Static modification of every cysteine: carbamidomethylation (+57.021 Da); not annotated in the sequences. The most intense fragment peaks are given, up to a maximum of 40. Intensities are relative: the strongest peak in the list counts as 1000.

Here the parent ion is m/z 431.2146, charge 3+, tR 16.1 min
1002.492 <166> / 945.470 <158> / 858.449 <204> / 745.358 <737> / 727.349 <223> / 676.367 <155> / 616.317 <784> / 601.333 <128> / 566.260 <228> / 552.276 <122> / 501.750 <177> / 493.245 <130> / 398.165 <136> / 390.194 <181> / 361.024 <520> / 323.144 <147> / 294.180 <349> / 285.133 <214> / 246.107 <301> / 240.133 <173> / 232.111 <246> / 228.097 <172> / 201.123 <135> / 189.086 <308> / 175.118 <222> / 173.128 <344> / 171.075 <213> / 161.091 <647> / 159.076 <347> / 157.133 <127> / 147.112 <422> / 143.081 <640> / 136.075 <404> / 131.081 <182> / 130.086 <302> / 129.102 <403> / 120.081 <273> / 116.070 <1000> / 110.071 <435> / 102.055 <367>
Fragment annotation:
- E immonium, 102.055
- H immonium, 110.071
- F immonium, 120.081
- y1-H2O, 129.102
- y1-NH3, 130.086
- internal TG-CO, 131.081
- y1, 147.112
- internal TG, 159.076
- a2, 161.091
- b2-H2O, 171.075
- internal SL-CO, 173.128
- b2, 189.086
- internal SL, 201.123
- internal TGS-H2O, 228.097
- internal TGS, 246.107
- internal HF, 285.133
- y2, 294.180
- internal GQH, 323.144
- y9-NH3^2, 493.245
- y9^2, 501.750
- y10^2, 552.276
- y5, 616.317
- y6-H2O, 727.349
- y6, 745.358
- y7, 858.449
- y8, 945.470
- y9, 1002.492
Peptide candidates:
1) STTGSLEGQHFK (very high)
PTMs: none
Elemental formula: C55H86N16O20
Monoisotopic mass: 1290.6204 Da
Precursor mass error: +1.2 ppm
Bond coverage: 8 of 11
Precursor neutral mass: 1290.622 Da

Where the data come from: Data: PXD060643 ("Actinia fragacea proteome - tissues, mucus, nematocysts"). Sampled organism(s): Actinia fragacea. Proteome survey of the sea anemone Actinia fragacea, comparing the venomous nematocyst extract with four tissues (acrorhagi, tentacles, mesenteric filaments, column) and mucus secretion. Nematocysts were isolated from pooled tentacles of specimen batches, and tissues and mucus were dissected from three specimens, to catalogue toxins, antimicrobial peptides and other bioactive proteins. Sample conditions: extract: SDT buffer protein extract, trypsin digest. For digestion, trypsin was used. The data come from Q Exactive HF.